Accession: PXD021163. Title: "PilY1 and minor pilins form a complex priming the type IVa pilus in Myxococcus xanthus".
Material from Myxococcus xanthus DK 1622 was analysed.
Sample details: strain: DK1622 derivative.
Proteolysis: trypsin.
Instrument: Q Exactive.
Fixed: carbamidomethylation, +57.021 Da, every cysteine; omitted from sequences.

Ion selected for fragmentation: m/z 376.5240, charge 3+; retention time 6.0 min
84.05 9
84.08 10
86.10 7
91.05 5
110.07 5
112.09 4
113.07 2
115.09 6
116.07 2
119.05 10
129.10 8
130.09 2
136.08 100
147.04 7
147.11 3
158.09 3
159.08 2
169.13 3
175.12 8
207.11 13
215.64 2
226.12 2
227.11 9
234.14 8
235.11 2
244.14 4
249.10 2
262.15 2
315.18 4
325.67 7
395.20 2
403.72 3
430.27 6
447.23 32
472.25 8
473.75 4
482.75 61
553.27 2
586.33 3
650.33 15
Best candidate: YASRPGGYTR (prob. 99%)
PTMs: none
Elemental formula: C49H74N16O15
Theoretical neutral mass: 1126.5520 Da
Protein match: Large ribosomal subunit protein bL17 (rplQ, Q1D747)
Protein's organism: Myxococcus xanthus
Measured neutral mass: 1126.550 Da
Annotated peaks:
  112.09 immonium R-NH3
  136.08 immonium Y
  158.09 y1-NH3
  159.08 int. AS
  175.12 y1
  207.11 a2
  235.11 b2
  244.14 int. SR
  315.18 int. ASR
  325.67 y6++
  395.20 y7-NH3++
  403.72 y7++
  447.23 y8++
  473.75 y9-H2O++
  482.75 y9++
  553.27 y5
  650.33 y6